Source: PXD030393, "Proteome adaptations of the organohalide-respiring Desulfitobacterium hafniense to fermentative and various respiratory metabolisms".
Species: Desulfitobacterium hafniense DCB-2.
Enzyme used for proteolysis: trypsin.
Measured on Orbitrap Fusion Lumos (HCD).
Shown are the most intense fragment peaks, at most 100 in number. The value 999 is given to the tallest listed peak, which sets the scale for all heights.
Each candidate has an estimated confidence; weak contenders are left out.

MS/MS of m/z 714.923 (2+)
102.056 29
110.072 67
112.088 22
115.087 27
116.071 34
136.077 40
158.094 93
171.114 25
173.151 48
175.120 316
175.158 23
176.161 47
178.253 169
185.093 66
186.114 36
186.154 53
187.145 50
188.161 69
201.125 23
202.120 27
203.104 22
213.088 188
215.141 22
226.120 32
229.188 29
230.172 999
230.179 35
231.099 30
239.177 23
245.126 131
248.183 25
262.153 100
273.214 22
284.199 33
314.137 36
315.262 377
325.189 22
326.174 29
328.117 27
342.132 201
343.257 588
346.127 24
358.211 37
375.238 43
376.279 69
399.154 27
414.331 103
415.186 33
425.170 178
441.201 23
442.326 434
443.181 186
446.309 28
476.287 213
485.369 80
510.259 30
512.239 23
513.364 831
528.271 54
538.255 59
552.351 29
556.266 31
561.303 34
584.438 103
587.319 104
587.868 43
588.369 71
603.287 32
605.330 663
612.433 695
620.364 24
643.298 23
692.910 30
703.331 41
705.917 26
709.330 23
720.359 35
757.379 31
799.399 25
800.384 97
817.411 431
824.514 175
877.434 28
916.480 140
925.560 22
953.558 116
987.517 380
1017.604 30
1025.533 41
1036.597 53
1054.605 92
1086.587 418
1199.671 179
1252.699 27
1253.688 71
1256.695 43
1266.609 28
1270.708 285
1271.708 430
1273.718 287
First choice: [TMT6plex]-LVAVPDETISR
Assignment confidence: 0.99
Other possibilities: n/a
Elemental formula: C60[13C]4H110N15[15N]O20 | Explained intensity: 74% | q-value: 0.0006 | Protein match: Chromosome segregation ATPase-like protein (Dhaf_2035, B8FRF7) | Measured neutral mass: 1427.831 Da | Cleavage: one end was not made by the enzyme | Order taken from the database: none
Peak labels:
* 102.06 = Imm-E
* 112.09 = Imm-R-NH3
* 158.09 = y1-NH3+
* 171.11 = internal-VA
* 175.12 = y1+
* 185.09 = internal-PD-CO
* 187.15 = internal-TI-CO
* 201.13 = internal-IS
* 203.10 = internal-ET-CO
* 213.09 = internal-PD
* 215.14 = internal-TI
* 230.17 = tag ion
* 231.10 = internal-ET
* 245.13 = y2-NH3+
* 262.15 = y2+
* 315.26 = a1+
* 328.12 = internal-DET-H2O
* 342.13 = internal-PDE
* 343.26 = b1+
* 346.13 = internal-DET
* 358.21 = y3-NH3+
* 375.24 = y3+
* 414.33 = a2+
* 441.20 = internal-VPDE
* 442.33 = b2+
* 443.18 = internal-PDET
* 476.29 = y4+
* 485.37 = a3+
* 513.36 = b3+
* 556.27 = internal-PDETI
* 584.44 = a4+
* 587.32 = y5-H2O+
* 605.33 = y5+
* 612.43 = b4+
* 643.30 = internal-PDETIS
* 703.33 = y6-NH3+
* 705.92 = precursor-H2O++
* 720.36 = y6+
* 799.40 = y7-H2O+
* 800.38 = y7-NH3+
* 817.41 = y7+
* 824.51 = b6+
* 916.48 = y8+
* 925.56 = a7+
* 953.56 = b7+
* 987.52 = y9+
* 1036.60 = b8-H2O+
* 1054.61 = b8+
* 1086.59 = y10+